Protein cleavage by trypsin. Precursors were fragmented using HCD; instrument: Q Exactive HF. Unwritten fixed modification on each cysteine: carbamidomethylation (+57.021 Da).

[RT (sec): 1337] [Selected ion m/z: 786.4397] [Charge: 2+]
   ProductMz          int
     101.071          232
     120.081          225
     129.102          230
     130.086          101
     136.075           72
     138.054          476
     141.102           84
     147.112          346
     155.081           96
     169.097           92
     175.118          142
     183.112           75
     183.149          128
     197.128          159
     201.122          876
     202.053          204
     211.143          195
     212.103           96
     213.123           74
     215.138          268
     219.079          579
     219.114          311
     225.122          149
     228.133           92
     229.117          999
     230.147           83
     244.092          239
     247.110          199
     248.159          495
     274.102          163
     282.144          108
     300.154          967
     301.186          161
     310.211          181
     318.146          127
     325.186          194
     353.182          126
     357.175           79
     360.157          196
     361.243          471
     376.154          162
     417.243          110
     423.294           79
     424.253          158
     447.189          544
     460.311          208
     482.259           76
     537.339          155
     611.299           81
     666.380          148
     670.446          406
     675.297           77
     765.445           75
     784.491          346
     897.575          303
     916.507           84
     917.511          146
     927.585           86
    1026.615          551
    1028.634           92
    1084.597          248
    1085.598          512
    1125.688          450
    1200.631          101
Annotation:
y1-H2O	129.102
y1-NH3	130.086
y1	147.112
internal-PL-CO	183.149
internal-IT-H2O	197.128
a2	201.122
internal-PL	211.143
internal-NP	212.103
internal-IT	215.138
internal-AM(+15.99)	219.079
internal-M(+15.99)V-CO	219.114
internal-IN	228.133
b2	229.117
y2-H2O	230.147
internal-M(+15.99)V	247.110
y2	248.159
b3-H2O	282.144
b3	300.154
internal-PLV	310.211
internal-AM(+15.99)V	318.146
internal-INP	325.186
internal-EIN	357.175
y3	361.243
internal-M(+15.99)VE	376.154
internal-PLVI	423.294
internal-NPLV	424.253
b4	447.189
y4	460.311
b5-CH4SO	482.259
b6-CH4SO	611.299
y6	670.446
b6	675.297
y7	784.491
y8	897.575
y9	1026.615
y10	1125.688
Possible sequences:
1. DLAM(+15.99)VEINPLVITK (prob. 99%)
Theoretical neutral mass: 1570.8640 Da | Precursor error: +0.5 ppm | Share of listed intensity explained: 70% | Bonds covered: 11 of 13 | Observed mass: 1570.865 Da | Stretches of unproven order: D1-L2, P9-L10